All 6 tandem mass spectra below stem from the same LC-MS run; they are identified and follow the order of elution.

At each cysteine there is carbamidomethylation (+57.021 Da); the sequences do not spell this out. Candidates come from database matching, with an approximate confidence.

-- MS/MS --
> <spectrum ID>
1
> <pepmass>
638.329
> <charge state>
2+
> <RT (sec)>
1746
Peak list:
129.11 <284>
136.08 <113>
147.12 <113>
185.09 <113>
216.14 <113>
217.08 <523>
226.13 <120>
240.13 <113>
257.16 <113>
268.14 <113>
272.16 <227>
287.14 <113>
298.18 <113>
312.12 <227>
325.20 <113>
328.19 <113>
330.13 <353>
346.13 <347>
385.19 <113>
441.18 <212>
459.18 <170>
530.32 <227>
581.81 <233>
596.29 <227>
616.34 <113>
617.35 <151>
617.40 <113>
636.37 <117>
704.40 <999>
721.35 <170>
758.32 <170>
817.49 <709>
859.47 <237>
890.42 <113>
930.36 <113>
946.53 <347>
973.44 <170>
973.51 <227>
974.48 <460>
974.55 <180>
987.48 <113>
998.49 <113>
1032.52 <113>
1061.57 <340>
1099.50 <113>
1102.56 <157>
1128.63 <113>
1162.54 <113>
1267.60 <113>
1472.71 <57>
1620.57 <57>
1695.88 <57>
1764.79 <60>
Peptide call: [+42.0106]-ATDELSSKLNR [secure]
Share of listed intensity explained: 37%; Bond coverage: 6 of 10
Matched peaks:
312.12 b3-H2O
330.13 b3
346.13 TDE internal
459.18 b4
581.81 y10^2
704.40 y6
817.49 y7
946.53 y8
987.48 b9
1061.57 y9

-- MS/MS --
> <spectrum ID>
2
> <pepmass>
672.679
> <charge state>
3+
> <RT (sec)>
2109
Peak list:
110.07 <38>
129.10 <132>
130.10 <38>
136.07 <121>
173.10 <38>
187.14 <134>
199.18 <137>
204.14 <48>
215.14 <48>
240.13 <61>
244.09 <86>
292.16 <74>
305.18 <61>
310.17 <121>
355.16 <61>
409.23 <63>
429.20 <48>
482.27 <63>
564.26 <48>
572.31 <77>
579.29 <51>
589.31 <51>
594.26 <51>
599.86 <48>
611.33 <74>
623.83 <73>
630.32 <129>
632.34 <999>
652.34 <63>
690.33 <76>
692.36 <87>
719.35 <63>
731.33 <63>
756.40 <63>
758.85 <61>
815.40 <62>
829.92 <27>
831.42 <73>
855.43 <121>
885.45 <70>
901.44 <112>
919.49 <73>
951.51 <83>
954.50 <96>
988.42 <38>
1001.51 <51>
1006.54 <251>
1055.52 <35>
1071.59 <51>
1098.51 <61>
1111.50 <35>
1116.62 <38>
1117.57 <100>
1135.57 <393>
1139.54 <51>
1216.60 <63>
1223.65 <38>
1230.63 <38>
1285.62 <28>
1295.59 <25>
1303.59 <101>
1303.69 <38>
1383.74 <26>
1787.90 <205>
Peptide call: TLTALNVSTNSHEETLTGK [probable]
Share of listed intensity explained: 17%; Bond coverage: 7 of 18
Matched peaks:
110.07 imm. H
129.10 y1-H2O
130.10 y1-H2O 13C
187.14 a2
204.14 y2
215.14 b2
305.18 y3
758.85 y14^2
815.40 y15^2
901.44 y17^2
1098.51 y10-NH3
1216.60 y11
1285.62 y12-H2O
1303.59 y12

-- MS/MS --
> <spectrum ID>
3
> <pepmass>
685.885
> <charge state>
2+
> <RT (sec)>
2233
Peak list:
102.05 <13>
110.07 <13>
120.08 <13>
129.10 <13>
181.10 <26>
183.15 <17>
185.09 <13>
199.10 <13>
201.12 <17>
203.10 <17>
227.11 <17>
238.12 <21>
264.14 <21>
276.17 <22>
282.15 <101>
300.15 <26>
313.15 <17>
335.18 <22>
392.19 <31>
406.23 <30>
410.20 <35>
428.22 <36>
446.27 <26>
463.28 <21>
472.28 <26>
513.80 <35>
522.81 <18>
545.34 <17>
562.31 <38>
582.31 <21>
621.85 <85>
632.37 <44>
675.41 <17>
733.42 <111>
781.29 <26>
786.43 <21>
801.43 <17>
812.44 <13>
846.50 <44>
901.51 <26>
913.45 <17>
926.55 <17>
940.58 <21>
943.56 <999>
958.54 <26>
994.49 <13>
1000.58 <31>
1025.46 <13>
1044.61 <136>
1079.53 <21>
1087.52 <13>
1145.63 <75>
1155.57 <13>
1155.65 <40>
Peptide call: GAPTTPLTSVAVTR [secure]
Share of listed intensity explained: 74%; Bond coverage: 10 of 13
Matched peaks:
201.12 VT internal
203.10 TT internal
276.17 y2
282.15 PTT-H2O internal
300.15 PTT internal
410.20 b5-H2O
428.22 b5
446.27 y4
463.28 y9-H2O^2
472.28 y9^2
513.80 y10-H2O^2
522.81 y10^2
545.34 y5
621.85 y12^2
632.37 y6
733.42 y7
846.50 y8
926.55 y9-NH3
943.56 y9
1044.61 y10
1145.63 y11

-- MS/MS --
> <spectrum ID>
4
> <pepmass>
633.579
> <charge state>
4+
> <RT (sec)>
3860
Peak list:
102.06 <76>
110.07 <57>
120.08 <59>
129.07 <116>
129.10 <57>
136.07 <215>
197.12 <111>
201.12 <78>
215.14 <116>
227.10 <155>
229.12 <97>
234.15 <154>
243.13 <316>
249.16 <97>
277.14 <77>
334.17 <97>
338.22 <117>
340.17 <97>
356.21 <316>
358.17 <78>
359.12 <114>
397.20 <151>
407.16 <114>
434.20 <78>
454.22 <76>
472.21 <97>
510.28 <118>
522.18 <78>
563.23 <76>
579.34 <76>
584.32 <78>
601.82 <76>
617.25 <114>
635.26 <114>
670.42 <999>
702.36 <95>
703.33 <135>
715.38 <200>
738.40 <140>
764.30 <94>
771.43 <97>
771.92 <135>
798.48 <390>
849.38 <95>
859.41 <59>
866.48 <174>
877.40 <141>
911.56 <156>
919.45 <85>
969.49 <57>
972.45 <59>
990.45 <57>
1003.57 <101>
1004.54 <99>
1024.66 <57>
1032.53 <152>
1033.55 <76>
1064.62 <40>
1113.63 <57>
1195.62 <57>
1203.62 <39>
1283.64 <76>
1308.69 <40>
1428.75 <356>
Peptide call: IYGADDIELLPEAQHKVELYSK [probable]
Share of listed intensity explained: 23%; Bond coverage: 10 of 21
Matched peaks:
110.07 imm. H
129.10 y1-H2O
234.15 y2
249.16 a2
397.20 y3
407.16 YGAD internal
510.28 y4
601.82 y10^2
617.25 b6-H2O
635.26 b6
738.40 y6
771.43 y13^2
877.40 b8
1003.57 y8
1428.75 y12

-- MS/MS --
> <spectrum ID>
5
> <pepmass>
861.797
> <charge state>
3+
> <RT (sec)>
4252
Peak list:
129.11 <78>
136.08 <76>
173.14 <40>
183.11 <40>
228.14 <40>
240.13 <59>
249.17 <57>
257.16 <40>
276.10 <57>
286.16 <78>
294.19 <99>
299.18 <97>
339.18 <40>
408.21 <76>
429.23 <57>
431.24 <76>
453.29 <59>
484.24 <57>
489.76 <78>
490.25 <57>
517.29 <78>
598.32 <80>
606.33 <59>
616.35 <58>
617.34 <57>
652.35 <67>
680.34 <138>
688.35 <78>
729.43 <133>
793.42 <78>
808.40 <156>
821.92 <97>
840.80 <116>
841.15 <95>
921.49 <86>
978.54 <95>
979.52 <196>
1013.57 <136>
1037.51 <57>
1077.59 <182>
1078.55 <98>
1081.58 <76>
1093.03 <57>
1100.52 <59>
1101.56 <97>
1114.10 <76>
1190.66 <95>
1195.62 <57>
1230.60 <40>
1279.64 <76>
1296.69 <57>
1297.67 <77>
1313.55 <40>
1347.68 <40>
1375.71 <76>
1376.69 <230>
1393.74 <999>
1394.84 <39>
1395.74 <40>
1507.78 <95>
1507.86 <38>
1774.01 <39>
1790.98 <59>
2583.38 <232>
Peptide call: KGM[+15.9949]ALYIQGVIPTNAGRFEINFK [probable]
Share of listed intensity explained: 49%; Bond coverage: 11 of 22
Matched peaks:
136.08 imm. Y
228.14 IN internal
294.19 y2
453.29 b5-CH4SO
489.76 b9^2
517.29 b5
598.32 y10^2
616.35 b6-CH4SO
652.35 a6
680.34 b6
729.43 b7-CH4SO
793.42 b7
921.49 b8
1077.59 b10
1081.58 y9
1190.66 b11
1195.62 y10
1279.64 y11-NH3
1296.69 y11
1375.71 y12-H2O
1376.69 y12-NH3
1393.74 y12
1790.98 y16

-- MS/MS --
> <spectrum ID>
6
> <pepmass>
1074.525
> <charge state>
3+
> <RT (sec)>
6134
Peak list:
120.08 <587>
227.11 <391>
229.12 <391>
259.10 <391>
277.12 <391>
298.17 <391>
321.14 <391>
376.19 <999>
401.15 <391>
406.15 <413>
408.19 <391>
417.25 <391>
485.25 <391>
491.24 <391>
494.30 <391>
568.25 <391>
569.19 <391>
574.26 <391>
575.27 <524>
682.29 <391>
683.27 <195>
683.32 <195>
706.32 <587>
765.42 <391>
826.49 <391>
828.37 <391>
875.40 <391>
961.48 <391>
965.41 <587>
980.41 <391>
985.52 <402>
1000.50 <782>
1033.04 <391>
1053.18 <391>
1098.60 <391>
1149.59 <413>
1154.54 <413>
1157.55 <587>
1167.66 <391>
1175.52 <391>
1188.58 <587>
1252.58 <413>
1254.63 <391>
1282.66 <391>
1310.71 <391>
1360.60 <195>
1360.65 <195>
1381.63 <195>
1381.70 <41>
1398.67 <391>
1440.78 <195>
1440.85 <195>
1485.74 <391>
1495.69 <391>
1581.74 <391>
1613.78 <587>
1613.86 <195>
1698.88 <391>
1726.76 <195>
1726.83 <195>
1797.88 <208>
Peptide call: [-17.0265]-QIFEEEIRELQSQIKDTSVVVEM[+15.9949]DNSR [probable]
Share of listed intensity explained: 24%; Bond coverage: 7 of 26
Matched peaks:
120.08 imm. F
376.19 y3
1000.50 y9-CH4SO
1157.55 b9
1188.58 y11-CH4SO
1252.58 y11
1398.67 b11
1485.74 b12
1495.69 y13
1613.78 b13

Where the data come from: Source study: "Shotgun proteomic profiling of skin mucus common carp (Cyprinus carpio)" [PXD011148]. The sample was taken from Cyprinus carpio. Mucus solubilized in urea/thiourea/CHAPS lysis buffer, sonicated; 1D SDS-PAGE, silver staining, in-gel trypsin digestion; nano-LC on a 25 cm PepMap C18 column, TripleTOF 5600+ with IDA library runs and SWATH quantification. Conditions of this sample: material: skin mucus; treatment: non-exposed control; group: non-exposed control. The enzyme used for digestion was trypsin. For these measurements the instrument was TripleTOF 5600.